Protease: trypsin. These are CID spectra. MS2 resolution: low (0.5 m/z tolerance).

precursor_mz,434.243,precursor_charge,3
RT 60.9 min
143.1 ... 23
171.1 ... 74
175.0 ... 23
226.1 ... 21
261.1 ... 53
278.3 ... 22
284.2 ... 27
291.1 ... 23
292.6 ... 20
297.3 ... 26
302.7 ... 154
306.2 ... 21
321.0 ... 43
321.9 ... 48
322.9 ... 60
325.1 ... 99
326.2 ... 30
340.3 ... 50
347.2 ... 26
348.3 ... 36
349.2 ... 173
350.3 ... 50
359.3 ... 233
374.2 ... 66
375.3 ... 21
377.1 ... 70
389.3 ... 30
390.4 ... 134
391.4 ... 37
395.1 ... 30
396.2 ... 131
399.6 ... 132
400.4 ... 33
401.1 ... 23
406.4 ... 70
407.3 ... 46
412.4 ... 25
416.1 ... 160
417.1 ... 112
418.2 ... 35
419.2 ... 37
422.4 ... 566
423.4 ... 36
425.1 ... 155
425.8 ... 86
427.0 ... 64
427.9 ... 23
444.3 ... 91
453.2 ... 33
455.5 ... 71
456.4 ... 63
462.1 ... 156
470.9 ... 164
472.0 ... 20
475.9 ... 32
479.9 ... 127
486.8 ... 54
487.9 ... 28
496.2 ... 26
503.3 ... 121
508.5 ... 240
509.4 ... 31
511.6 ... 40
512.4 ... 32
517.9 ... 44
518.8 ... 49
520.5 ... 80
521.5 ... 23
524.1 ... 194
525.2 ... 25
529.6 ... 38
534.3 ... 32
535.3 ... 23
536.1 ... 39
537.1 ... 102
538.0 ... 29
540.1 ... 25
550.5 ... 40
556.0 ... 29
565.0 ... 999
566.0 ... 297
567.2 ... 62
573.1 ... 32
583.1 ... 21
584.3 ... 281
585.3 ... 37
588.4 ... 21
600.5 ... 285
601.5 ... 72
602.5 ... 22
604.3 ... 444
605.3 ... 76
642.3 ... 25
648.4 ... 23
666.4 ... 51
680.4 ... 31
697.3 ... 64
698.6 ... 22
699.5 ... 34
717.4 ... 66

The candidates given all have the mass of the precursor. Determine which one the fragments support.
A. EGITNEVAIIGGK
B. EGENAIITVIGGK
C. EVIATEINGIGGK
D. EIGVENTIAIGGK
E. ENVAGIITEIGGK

E
In terms of matched b and y ions, the counts are 3 for A, 3 for B, 5 for C, 5 for D and 14 for E.

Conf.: 99%
Peak annotations:
y3 261.1
y6(2+) 302.7
b3-18 325.1
b7(2+) 349.2
y7(2+) 359.3
y4 374.2
y4 13C 375.3
b4-18 396.2
b8(2+) 399.6
y8(2+) 416.1
y9(2+) 444.3
y10(2+) 479.9
y5 503.3
b6 584.3
b6 13C 585.3
y6 604.3
y6 13C 605.3
b7 697.3
y7 717.4